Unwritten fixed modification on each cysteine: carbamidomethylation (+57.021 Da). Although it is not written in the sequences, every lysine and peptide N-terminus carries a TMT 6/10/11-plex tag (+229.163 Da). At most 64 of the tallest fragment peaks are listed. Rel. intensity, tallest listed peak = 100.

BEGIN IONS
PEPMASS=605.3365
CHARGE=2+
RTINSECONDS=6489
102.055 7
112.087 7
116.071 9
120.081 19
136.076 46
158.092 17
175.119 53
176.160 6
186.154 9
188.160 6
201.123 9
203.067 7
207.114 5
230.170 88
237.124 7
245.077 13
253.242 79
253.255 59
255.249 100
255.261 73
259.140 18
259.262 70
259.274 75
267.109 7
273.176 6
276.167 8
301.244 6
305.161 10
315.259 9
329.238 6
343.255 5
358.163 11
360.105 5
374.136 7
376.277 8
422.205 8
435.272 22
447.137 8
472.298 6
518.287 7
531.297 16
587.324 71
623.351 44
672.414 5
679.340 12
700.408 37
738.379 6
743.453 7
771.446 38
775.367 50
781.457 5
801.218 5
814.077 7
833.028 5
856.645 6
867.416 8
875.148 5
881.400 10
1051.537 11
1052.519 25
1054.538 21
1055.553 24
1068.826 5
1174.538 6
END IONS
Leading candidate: LEDLAYTR 99%
Chemical formula: C51[13C]4H89N12[15N]O17
Theoretical neutral mass: 1208.6604 Da
Error: -1.6 ppm
Bond coverage: 7 of 7
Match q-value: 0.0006
Order taken from the database: none
What each peak is: tag ion = 230.17, b(3) = 587.32, y(1) = 175.12, imm. Y = 136.08, y(5) = 623.35, b(5) = 771.45, b(4) = 700.41, y(2)-NH3 = 259.14, y(1)-NH3 = 158.09, internal-EDL = 358.16, a(1) = 315.26, y(7) = 867.42, y(2) = 276.17, y(3)-NH3 = 422.21, a(5) = 743.45, imm. E = 102.06, imm. R-NH3 = 112.09, b(2) = 472.30, y(6) = 738.38, a(4) = 672.41, b(1) = 343.26

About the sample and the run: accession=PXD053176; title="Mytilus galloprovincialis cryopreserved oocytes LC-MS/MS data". Species of origin: Mytilus galloprovincialis. Conditions of this sample: material: oocytes; multiplexed conditions: seawater control, DMSO 1.5 M, ethylene glycol 1.5 M, each cryoprotectant with flash freezing or monitored slow freezing; fraction: 2. Proteins were proteolysed with trypsin. Instrument | LTQ Orbitrap Elite.